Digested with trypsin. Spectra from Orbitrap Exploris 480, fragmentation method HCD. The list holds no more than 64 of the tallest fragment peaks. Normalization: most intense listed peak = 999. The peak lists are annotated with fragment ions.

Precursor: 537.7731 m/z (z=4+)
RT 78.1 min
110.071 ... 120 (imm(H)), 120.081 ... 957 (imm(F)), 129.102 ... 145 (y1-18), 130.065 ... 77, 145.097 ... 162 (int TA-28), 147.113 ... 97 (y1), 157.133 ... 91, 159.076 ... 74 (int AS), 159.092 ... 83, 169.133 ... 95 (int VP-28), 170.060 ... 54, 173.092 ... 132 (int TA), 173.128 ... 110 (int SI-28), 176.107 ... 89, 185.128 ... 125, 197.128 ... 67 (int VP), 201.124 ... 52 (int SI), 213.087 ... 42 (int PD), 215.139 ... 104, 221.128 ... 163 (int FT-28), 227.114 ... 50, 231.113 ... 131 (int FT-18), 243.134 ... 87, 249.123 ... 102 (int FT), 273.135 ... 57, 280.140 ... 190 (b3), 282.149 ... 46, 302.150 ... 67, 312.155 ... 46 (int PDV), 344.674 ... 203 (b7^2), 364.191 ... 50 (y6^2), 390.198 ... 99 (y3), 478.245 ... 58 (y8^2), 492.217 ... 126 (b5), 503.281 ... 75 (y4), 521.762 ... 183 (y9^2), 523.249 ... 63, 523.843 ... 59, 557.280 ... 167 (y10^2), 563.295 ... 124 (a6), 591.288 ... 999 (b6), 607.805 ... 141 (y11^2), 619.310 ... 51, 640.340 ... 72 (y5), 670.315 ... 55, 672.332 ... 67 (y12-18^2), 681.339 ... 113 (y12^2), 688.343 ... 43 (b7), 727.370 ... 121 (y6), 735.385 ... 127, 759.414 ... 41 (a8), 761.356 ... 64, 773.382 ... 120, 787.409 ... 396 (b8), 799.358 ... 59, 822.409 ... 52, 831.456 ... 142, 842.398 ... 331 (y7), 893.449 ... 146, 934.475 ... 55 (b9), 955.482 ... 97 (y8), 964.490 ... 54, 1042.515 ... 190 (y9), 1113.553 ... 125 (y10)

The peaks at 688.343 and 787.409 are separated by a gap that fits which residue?
Subtraction gives 99.066, which matches the residue mass of valine (V) (99.068).

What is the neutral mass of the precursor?
2147.063 Da [(m/z − 1.00728) × 4].

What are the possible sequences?
AAHPDVPVFTASIDSHLNEK, probability 99%

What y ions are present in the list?
y1, y3, y4, y5, y6, y7, y8, y9, y10, y11 and y12.

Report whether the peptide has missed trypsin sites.
Zero.